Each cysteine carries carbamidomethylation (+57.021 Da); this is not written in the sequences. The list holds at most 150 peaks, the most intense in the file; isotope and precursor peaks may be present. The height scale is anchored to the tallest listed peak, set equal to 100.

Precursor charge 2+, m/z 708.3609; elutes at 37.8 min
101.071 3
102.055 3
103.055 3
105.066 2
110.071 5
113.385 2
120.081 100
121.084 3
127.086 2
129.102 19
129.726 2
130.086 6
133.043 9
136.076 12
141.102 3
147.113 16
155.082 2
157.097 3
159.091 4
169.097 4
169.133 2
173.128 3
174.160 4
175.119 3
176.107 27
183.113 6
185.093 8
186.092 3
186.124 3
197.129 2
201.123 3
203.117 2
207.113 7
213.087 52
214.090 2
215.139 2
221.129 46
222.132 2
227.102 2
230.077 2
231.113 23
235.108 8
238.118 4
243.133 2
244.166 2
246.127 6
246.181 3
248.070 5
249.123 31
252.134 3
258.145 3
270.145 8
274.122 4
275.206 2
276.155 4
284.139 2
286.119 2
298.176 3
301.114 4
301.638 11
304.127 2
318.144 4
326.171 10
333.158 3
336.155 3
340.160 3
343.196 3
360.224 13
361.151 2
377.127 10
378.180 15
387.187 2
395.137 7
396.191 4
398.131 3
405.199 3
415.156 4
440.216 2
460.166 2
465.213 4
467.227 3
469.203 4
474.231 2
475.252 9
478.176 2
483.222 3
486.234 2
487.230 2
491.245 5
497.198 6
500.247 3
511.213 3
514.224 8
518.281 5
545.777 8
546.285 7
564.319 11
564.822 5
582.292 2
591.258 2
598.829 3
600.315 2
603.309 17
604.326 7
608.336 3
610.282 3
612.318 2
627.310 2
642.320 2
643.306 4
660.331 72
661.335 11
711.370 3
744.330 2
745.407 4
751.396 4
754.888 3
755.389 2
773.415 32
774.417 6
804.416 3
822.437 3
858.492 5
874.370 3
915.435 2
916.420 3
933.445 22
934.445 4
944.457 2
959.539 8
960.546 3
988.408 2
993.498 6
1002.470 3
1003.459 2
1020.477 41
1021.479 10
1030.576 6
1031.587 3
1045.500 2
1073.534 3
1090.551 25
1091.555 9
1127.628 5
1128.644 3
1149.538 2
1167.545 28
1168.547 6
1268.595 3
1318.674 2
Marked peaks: [(147.113, "y1 +K"), (276.155, "y2 +E"), (491.245, "y4 +TN"), (604.326, "y5 +L"), (751.396, "y6 +F"), (822.437, "y7 +A"), (993.498, "y9 +GN"), (1090.551, "y10 +P"), (545.777, "y10(2+)"), (1318.674, "y12 +DL"), (213.087, "b2 +PD"), (326.171, "b3 +L"), (129.102, "y1-H2O"), (130.086, "y1-NH3"), (258.145, "y2-H2O"), (804.416, "y7-H2O"), (1073.534, "y10-NH3"), (185.093, "a2"), (298.176, "a3"), (333.158, "NAF internal"), (340.160, "PGNA internal"), (487.230, "PGNAF internal"), (600.315, "PGNAFL internal"), (102.055, "Imm-E"), (120.081, "Imm-F"), (121.084, "Imm-F M+1"), (214.090, "b2 M+1"), (1091.555, "y10 M+1")]
Top candidate: PDLPGNAFLTNEK (confidence 99%)
Modified residues: none
Chemical formula: C63H98N16O21
Precursor mass error: -1.4 ppm
Intensity explained: 28%
Bond coverage: 10 of 12
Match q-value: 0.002

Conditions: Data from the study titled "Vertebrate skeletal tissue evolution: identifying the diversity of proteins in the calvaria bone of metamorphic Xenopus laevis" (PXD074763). Organism(s): Xenopus laevis. Experimental condition: material: calvaria bone (frontoparietal); time: stage NF60 (metamorphic tadpole). The proteins underwent trypsin digestion. Mass spectrometer: Q Exactive HF-X. Fragmentation method: HCD.